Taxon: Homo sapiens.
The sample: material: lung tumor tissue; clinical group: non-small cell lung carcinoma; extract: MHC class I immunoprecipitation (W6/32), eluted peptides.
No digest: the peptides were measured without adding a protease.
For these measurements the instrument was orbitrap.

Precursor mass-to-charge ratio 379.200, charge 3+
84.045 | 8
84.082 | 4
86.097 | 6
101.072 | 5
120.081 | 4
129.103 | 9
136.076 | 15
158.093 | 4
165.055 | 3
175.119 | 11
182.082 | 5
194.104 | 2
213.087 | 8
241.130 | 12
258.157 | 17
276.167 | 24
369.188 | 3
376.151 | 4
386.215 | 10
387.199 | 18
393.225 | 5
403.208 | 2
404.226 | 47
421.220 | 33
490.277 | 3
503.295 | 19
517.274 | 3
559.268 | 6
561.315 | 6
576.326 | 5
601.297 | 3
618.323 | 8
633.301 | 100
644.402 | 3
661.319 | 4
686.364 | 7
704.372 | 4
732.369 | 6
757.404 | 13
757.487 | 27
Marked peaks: 175.119 (y1+ +R) | 276.167 (y2+ +T) | 404.226 (y3+ +Q) | 503.295 (y4+ +V) | 618.323 (y5+ +D) | 258.157 (b2+ +TR) | 421.220 (b3+ +Y) | 633.301 (b5+ +PD) | 732.369 (b6+ +V) | 158.093 (y1-NH3+) | 386.215 (y3-H2O+) | 387.199 (y3-NH3+) | 194.104 (y3-NH3++) | 601.297 (y5-NH3+) | 241.130 (b2-NH3+) | 403.208 (b3-H2O+) | 393.225 (a3+) | 704.372 (a6+) | 213.087 (internal PD) | 376.151 (internal YPD) | 84.045 (Imm-Q-NH3) | 101.072 (Imm-Q) | 136.076 (Imm-Y)
Potential peptides:
1) TRYPDVQTR, 99%
Matched intensity: 77%
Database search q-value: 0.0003
Protein: Cytochrome P450 1B1 (CYP1B1, Q16678)
Order taken from the database: T1-R2